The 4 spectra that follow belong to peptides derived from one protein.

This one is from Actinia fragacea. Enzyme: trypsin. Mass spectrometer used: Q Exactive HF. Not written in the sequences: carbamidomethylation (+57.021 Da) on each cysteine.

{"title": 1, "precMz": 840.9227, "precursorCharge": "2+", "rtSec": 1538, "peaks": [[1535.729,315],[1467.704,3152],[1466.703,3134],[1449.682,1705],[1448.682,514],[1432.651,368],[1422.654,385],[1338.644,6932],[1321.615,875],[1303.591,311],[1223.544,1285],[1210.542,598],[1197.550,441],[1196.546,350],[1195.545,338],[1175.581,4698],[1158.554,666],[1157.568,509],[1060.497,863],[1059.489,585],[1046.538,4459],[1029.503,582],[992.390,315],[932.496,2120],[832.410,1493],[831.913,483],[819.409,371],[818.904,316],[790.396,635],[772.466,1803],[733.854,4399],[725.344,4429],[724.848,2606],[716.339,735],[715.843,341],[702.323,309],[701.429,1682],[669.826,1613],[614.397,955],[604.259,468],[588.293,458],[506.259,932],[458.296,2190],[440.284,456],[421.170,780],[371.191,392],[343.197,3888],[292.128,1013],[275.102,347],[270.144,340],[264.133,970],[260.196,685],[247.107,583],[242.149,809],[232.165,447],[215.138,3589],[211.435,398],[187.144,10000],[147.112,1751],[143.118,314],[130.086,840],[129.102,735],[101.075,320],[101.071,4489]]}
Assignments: imm Q = 101.071, y1-18 = 129.102, y1-17 = 130.086, y1 = 147.112, a2 = 187.144, b2 = 215.138, int IQ = 242.149, y2 = 260.196, int QY-28 = 264.133, int QY = 292.128, b3 = 343.197, int QYE = 421.170, y4-18 = 440.284, y4 = 458.296, b4 = 506.259, y10^2 = 588.293, y5 = 614.397, y11^2 = 669.826, y6 = 701.429, b12-18^2 = 702.323, y12-18^2 = 724.848, y12-17^2 = 725.344, y12^2 = 733.854, y7 = 772.466, y13^2 = 790.396, precursor-18^2 = 831.913, precursor-17^2 = 832.410, y8 = 932.496, y9-17 = 1029.503, y9 = 1046.538, y10-18 = 1157.568, y10-17 = 1158.554, y10 = 1175.581, a10 = 1195.545, a10 isotope = 1196.546, a10 2nd isotope = 1197.550, b10 = 1223.544, y11-17 = 1321.615, y11 = 1338.644, y12-18 = 1448.682, y12-17 = 1449.682, y12 = 1466.703, y12 isotope = 1467.704
Interpretation: TIQYENCASRPTIK, probability 0.99

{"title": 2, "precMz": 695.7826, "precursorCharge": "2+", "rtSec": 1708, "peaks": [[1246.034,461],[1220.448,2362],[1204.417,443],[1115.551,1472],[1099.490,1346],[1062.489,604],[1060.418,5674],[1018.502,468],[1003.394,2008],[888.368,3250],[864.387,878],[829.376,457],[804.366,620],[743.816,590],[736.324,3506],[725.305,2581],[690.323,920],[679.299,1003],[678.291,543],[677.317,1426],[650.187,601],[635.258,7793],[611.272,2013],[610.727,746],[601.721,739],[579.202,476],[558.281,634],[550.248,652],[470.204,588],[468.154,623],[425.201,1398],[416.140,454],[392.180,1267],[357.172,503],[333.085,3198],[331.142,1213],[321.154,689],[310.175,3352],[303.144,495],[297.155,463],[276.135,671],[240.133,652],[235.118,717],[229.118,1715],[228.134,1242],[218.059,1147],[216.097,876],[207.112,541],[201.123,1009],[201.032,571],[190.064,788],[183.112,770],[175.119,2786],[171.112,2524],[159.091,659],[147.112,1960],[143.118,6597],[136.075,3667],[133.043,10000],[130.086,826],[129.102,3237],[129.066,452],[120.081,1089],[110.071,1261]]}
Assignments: y1-18 = 129.102, y1-17 = 130.086, imm C(cam) = 133.043, imm Y = 136.075, a2 = 143.118, y1 = 147.112, b2 = 171.112, a3 = 303.144, y2 = 310.175, b3 = 331.142, int CGD = 333.085, int NGED = 416.140, y3 = 425.201, y10-18^2 = 601.721, y10^2 = 610.727, y6 = 725.305, y7 = 888.368, y8 = 1003.394, y9 = 1060.418, y10 = 1220.448
Interpretation: GLCGDYNGEDYK, probability 0.99

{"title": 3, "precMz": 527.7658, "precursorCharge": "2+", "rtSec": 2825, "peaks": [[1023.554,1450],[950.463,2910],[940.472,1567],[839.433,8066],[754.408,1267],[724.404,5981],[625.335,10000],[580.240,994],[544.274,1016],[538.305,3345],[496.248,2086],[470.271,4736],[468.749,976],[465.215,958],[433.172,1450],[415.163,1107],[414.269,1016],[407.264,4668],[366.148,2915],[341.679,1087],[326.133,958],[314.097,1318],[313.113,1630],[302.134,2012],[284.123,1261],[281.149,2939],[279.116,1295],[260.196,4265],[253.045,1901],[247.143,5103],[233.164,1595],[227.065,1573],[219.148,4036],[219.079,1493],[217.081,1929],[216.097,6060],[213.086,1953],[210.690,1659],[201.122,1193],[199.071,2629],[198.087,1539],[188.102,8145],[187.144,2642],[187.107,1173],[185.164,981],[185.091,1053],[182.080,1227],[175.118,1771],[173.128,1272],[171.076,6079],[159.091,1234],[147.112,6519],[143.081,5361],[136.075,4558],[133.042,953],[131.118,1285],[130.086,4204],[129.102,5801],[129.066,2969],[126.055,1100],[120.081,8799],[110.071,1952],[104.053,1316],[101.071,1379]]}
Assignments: imm M = 104.053, imm F = 120.081, y1-18 = 129.102, y1-17 = 130.086, y1 = 147.112, int VS = 187.107, a2 = 188.102, b2-18 = 198.087, b2-17 = 199.071, b2 = 216.097, int TD = 217.081, int SM = 219.079, y2 = 260.196, int MF = 279.116, int DVS-18 = 284.123, int DVS = 302.134, b3-18 = 313.113, b3-17 = 314.097, int SMF = 366.148, y3 = 407.264, int DVSM = 433.172, int VSMF = 465.215, y4 = 538.305, y5 = 625.335, y6 = 724.404, y7 = 839.433, y8 = 940.472
Interpretation: NTDVSMFIK, probability 0.99

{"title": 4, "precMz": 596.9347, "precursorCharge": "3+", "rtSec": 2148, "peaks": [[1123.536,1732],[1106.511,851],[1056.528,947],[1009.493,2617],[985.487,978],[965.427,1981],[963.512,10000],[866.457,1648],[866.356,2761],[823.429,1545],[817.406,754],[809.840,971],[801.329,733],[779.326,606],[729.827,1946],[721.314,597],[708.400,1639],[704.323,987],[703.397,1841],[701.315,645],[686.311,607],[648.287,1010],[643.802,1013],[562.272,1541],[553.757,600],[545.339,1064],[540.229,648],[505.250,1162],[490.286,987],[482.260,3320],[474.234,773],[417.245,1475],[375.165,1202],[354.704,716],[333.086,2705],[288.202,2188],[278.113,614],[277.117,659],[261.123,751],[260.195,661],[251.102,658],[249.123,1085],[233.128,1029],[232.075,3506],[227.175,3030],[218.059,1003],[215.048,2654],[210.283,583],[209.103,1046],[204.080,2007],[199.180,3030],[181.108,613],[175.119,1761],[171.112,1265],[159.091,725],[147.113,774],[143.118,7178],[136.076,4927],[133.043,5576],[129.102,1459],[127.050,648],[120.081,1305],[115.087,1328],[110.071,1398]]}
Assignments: imm C(cam) = 133.043, imm Y = 136.076, a2 = 143.118, b2 = 171.112, y1 = 175.119, y2 = 288.202, int CGD = 333.086, y5^2 = 354.704, y3 = 417.245, y8^2 = 505.250, y13^3 = 540.229, y4 = 545.339, y9-17^2 = 553.757, y9^2 = 562.272, y10^2 = 643.802, y11^2 = 701.315, y5 = 708.400, y12-17^2 = 721.314, y12^2 = 729.827, y13-17^2 = 801.329, y13^2 = 809.840, y6 = 823.429, y8 = 1009.493, y9-17 = 1106.511, y9 = 1123.536
Interpretation: GLCGDYNGEDYKELR, probability 0.99

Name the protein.
Vitellogenin-1-like isoform X1 (LOC116292966, A0A6P8HU09, Actinia tenebrosa).

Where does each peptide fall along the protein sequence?
TIQYENCASRPTIK (197-210), NTDVSMFIK (809-817), GLCGDYNGEDYK (1423-1434), GLCGDYNGEDYKELR (1423-1437).

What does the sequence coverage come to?
Together they cover 38 out of 1458 residues (3%).